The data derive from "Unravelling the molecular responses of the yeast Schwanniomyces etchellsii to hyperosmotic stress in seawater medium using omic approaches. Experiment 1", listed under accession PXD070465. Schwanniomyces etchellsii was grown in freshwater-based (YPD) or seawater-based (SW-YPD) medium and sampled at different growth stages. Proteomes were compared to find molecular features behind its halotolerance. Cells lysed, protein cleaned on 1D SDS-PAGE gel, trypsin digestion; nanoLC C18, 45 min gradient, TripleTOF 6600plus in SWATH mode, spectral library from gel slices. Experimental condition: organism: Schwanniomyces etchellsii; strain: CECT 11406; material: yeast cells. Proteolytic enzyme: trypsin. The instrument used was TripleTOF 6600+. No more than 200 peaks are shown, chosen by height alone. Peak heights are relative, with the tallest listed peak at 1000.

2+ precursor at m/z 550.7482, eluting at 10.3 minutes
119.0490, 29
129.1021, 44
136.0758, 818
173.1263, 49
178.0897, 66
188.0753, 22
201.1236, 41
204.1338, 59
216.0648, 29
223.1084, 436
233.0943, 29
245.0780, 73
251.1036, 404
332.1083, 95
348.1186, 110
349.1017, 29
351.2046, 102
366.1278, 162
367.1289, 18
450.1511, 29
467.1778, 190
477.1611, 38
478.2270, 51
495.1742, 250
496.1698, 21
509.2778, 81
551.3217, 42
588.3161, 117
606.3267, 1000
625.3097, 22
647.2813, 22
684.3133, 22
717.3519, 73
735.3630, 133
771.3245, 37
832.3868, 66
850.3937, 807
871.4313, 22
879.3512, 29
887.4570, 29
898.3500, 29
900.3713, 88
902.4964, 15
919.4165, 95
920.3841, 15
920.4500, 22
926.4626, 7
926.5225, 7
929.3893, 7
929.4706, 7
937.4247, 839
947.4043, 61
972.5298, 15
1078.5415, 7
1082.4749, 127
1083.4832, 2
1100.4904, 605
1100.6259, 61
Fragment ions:
m/z 606.3267: y6
m/z 937.4247: y9
m/z 136.0758: imm Y
m/z 850.3937: y8
m/z 1100.4904: parent
m/z 223.1084: a2
m/z 251.1036: b2
m/z 495.1742: b4
m/z 467.1778: a4
m/z 366.1278: b3
m/z 735.3630: y7
m/z 588.3161: y6-H2O
m/z 348.1186: b3-H2O
m/z 351.2046: y3
m/z 332.1083: SDE internal
m/z 919.4165: y9-H2O
m/z 509.2778: y5
m/z 245.0780: DE internal
m/z 717.3519: y7-H2O
m/z 832.3868: y8-H2O
m/z 204.1338: y2
m/z 129.1021: y1-H2O
m/z 477.1611: b4-H2O
m/z 233.0943: b2-H2O
m/z 879.3512: b8-H2O
m/z 367.1289: b3 M+1
m/z 920.3841: y9-NH3
Peptide candidates:
#1 YSDEPGTFGK: 99%
Mods: none | Molecular formula: C49H69N11O18 | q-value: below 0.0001